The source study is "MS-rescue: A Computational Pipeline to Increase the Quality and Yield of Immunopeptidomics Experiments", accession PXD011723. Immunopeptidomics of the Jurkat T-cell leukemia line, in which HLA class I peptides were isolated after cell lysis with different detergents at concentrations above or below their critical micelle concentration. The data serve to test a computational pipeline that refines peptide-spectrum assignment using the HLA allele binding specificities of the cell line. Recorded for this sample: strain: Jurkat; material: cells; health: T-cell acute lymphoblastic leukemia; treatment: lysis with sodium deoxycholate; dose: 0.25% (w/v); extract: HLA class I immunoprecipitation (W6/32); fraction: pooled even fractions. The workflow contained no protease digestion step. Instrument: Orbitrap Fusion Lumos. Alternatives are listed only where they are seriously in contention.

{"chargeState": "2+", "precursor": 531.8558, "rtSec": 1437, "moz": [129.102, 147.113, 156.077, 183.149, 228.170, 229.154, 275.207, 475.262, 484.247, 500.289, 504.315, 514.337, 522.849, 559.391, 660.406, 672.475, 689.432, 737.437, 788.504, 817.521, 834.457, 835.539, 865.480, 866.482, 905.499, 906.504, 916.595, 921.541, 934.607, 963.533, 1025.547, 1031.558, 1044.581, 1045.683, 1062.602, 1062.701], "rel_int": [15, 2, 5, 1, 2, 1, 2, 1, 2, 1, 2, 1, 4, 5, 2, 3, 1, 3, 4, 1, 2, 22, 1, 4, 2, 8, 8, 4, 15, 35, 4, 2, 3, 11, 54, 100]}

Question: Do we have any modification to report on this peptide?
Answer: No, there is none to report.

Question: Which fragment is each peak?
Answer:
y1 +K: 147.113
y2 +K: 275.207
y5 +GVK: 559.391
y6 +L: 672.475
y7 +Y: 835.539
y8 +V: 934.607
b2 +KV: 228.170
b4 +YL: 504.315
b6 +GV: 660.406
b7 +K: 788.504
b8 +K: 916.595
y1-H2O: 129.102
p-H2O^2+: 522.849
p: 1062.701

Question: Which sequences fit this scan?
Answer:
1. KVYLGVKKK	0.99
Looks chimeric with: VPESHRKPL/2 at m/z 531.81, with y2 229.154, y6 737.437, b7 834.457, y7 866.482, y8 963.533